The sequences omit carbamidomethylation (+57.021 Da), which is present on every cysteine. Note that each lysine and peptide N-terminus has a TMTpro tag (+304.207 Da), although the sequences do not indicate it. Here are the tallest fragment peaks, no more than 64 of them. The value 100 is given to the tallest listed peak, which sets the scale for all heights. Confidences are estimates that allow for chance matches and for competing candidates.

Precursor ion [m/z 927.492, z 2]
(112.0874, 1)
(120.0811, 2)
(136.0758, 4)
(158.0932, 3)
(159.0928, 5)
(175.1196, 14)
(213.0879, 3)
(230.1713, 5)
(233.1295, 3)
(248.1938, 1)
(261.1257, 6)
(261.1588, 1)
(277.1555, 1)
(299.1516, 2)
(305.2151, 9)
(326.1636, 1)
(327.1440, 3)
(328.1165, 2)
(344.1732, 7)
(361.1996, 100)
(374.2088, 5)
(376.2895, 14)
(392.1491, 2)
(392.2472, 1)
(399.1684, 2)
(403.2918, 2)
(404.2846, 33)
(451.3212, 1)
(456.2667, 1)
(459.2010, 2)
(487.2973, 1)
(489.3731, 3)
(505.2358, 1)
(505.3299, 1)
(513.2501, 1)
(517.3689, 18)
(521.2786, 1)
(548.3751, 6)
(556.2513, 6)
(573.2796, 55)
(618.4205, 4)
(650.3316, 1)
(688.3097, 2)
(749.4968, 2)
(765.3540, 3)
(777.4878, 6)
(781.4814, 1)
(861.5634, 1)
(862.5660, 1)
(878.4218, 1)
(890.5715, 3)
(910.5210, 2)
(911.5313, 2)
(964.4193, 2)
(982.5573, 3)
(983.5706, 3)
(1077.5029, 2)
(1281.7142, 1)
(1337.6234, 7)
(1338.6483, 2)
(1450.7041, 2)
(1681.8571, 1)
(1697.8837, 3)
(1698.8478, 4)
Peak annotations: 175.1196 -> y1 +R; 361.1996 -> y2 +W; 573.2796 -> y4 +PD; 688.3097 -> y5 +D; 964.4193 -> y7 +FE; 1077.5029 -> y8 +I; 1337.6234 -> y10 +PY; 1450.7041 -> y11 +L; 404.2846 -> b1 +V; 517.3689 -> b2 +L; 777.4878 -> b4 +PY; 890.5715 -> b5 +I; 1281.7142 -> b8 +FED; 158.0932 -> y1-17; 344.1732 -> y2-17; 459.2010 -> y3-17; 556.2513 -> y4-17; 376.2895 -> a1; 489.3731 -> a2; 213.0879 -> internal DP; 233.1295 -> internal PY-28; 261.1257 -> internal PY; 261.1588 -> internal IF; 277.1555 -> internal YI; 328.1165 -> internal DPD; 374.2088 -> internal LPY; 392.1491 -> internal FED; 399.1684 -> internal PDW; 487.2973 -> internal LPYI; 521.2786 -> internal PYIF; 112.0874 -> imm R-17; 120.0811 -> imm F; 136.0758 -> imm Y; 159.0928 -> imm W; 305.2151 -> intact tag
Top hit: VLPYIFEDPDWR [high]
PTMs: only the fixed ones
Molecular formula: C83[13C]7H129N17[15N]2O23
Theoretical neutral mass: 1852.9684 Da
Share of listed intensity explained: 84%
Bonds covered: 8 of 11
Protein match: Protein HID1 (Hid1, Q8R1F6)
Location: 104-115
Stretches of unproven order: P3-Y4, F6-E7, P9-D10

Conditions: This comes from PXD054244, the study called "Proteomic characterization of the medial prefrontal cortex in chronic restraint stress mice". The material is from Mus musculus. Recorded for this sample: material: medial prefrontal cortex. Peptides were produced with trypsin as the protease. Instrument for these spectra: Orbitrap Fusion Lumos.